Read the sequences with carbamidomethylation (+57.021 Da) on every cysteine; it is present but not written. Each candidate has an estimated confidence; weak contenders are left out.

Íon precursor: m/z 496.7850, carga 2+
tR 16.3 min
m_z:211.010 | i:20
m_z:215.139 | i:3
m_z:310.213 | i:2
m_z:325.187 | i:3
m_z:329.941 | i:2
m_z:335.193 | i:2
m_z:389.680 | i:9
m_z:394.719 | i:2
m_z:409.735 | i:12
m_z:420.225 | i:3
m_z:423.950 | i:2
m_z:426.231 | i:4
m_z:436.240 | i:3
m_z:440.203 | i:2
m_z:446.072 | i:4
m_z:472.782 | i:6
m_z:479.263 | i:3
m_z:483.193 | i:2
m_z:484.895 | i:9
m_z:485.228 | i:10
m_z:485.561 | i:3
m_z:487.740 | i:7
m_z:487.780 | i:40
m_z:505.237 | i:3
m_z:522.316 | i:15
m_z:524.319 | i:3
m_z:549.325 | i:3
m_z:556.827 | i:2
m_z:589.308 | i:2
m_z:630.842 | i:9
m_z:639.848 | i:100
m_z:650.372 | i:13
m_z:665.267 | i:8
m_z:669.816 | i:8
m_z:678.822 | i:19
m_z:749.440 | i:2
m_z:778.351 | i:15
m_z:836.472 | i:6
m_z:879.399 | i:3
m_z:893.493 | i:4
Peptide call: VGSVTLTSTK - confident
Monoisotopic mass: 991.5550 Da; Matched intensity: 25%; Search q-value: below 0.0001; From protein: Thioredoxin reductase (trxB, P66010); Protein positions: 213-222; Residues whose order the peaks leave open: S8-K10
Peak labels:
b4-H2O	325.187
y3	335.193
y8-H2O(2+)	409.735
b5-H2O	426.231
y4	436.240
p-H2O(2+)	487.780
y5	549.325
y6	650.372
y7	749.440
y8	836.472
y9	893.493

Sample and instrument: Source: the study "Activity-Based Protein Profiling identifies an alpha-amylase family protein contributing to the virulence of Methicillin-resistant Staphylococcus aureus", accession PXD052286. The sample was obtained from Staphylococcus aureus. Experimental condition: strain: USA300 JE2; material: cells; medium: tryptic soy agar with 100 mM MgCl2; time: 24 h growth; extract: streptavidin enrichment of probe-labelled proteins. enzyme=trypsin. Peptides were fragmented with CID and the spectra were recorded on LTQ Orbitrap.